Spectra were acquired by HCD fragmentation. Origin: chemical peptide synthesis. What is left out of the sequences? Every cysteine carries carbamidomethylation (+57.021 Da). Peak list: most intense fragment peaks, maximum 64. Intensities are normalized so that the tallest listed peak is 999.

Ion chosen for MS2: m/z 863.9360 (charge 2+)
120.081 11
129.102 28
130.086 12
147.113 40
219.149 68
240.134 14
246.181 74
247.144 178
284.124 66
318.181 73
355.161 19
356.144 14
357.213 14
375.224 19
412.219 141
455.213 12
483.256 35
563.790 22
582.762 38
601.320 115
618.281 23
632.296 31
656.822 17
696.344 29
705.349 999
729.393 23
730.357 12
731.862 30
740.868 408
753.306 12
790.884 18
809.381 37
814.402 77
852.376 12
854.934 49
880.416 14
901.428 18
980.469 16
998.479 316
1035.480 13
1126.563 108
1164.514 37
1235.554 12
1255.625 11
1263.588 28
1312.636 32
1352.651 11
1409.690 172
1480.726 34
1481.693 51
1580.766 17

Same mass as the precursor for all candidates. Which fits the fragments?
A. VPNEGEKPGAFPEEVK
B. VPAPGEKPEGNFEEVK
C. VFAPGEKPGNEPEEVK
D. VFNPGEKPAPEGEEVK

C - VFAPGEKPGNEPEEVK.

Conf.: 99%
Fragment ions:
| m/z | ion |
|---|---|
| 147.113 | y1 |
| 246.181 | y2 |
| 375.224 | y3 |
| 601.320 | y5 |
| 730.357 | y6 |
| 901.428 | y8 |
| 998.479 | y9 |
| 1255.625 | y11 |
| 1312.636 | y12 |
| 656.822 | y12++ |
| 1409.690 | y13 |
| 705.349 | y13++ |
| 1480.726 | y14 |
| 740.868 | y14++ |
| 814.402 | y15++ |
| 247.144 | b2 |
| 318.181 | b3 |
| 729.393 | b7 |
| 1352.651 | b13 |
| 1481.693 | b14 |
| 1580.766 | b15 |
| 790.884 | b15++ |
| 129.102 | y1-H2O |
| 130.086 | y1-NH3 |
| 357.213 | y3-H2O |
| 696.344 | y13-H2O++ |
| 731.862 | y14-H2O++ |
| 219.149 | a2 |
| 854.934 | prec-H2O++ |
| 284.124 | int. PGE |
| 355.161 | int. APGE |
| 356.144 | int. EPE |
| 412.219 | int. PGEK |
| 455.213 | int. PEEV |
| 120.081 | imm F |